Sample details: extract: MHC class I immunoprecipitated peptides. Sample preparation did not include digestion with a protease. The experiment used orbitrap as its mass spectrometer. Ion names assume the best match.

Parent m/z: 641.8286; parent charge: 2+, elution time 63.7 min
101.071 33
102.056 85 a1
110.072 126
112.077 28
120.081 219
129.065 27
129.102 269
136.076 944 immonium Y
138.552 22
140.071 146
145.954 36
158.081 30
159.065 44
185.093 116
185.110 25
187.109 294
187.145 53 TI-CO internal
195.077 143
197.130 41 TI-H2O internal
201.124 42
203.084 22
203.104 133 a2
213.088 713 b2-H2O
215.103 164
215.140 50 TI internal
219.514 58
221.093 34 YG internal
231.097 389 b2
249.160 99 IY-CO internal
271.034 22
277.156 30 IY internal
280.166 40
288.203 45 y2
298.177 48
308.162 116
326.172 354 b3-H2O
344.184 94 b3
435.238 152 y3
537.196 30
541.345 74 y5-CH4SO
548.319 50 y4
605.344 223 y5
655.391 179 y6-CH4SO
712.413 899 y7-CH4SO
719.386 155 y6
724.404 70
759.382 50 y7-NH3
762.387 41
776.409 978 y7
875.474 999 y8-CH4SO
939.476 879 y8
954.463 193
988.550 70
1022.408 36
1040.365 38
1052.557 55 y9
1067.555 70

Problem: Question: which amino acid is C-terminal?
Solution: L/I, that is, leucine or isoleucine.

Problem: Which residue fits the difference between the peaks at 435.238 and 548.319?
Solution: gap=113.081; residue=leucine or isoleucine (L/I); residue mass=113.084

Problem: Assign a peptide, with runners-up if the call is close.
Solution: ETIYGNGIM(ox)RI
Posterior probability: 99%

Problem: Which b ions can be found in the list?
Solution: b2 and b3.

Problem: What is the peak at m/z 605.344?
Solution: The identity of the m/z 605.344 peak is y5: the last 5 residues (GIMRI), charge 1+.

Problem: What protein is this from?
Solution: Mediator of RNA polymerase II transcription subunit 23 (MED23, Q9ULK4), residues 497 to 507.